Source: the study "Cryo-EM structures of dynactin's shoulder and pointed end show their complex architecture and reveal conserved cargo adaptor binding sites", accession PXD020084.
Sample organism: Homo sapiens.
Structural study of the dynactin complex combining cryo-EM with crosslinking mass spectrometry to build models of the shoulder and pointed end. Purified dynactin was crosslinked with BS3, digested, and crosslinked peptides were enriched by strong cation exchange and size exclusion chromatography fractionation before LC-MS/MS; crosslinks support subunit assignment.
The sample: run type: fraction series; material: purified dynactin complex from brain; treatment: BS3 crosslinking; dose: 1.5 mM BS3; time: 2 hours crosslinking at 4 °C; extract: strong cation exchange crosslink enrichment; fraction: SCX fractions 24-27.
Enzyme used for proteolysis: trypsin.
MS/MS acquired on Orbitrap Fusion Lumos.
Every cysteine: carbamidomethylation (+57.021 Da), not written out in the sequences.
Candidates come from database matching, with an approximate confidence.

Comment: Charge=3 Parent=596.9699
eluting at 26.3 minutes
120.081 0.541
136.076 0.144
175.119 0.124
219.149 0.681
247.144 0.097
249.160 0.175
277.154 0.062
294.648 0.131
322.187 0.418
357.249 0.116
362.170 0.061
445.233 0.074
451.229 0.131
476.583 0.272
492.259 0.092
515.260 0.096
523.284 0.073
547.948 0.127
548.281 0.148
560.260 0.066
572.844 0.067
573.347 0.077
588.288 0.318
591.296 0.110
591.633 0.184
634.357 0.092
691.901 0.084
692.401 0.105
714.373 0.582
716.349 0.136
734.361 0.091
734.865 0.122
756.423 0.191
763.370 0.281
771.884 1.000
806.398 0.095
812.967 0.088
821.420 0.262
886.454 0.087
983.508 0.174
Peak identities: y1+ 175.12 | y2+ 322.19 | y3+ 451.23 | y4+ 588.29 | y4++ 294.65 | y5+ 716.35 | y7+ 886.45 | y8+ 983.51 | y8++ 492.26 | y10++ 634.36 | y11++ 714.37 | y11+++ 476.58 | y12++ 771.88 | y13++ 821.42 | y13+++ 547.95 | b2+ 247.14 | b3+ 362.17 | b6+ 806.40 | b12++ 734.36 | y12-NH3++ 763.37 | a2+ 219.15 | precursor-NH3+++ 591.30 | internal-CRK 445.23 | internal-DCRK 560.26 | imm F 120.08 | y13+++ isotope 548.28 | precursor-NH3+++ isotope 591.63 | b12++ isotope 734.87
Sequences that fit:
#1 FVDCRKPGLQHEFR [99%]
Chemical formula: C79H121N25O21S | Theoretical neutral mass: 1787.8890 Da | Error: -0.6 ppm | Matched intensity: 84% | Cleavages seen: 11 of 13 | Protein: WD repeat-containing protein 81 (WDR81, Q562E7) | Protein's organism: Homo sapiens | Observed mass: 1787.888 Da | Stretches of unproven order: R5-K6, G8-L9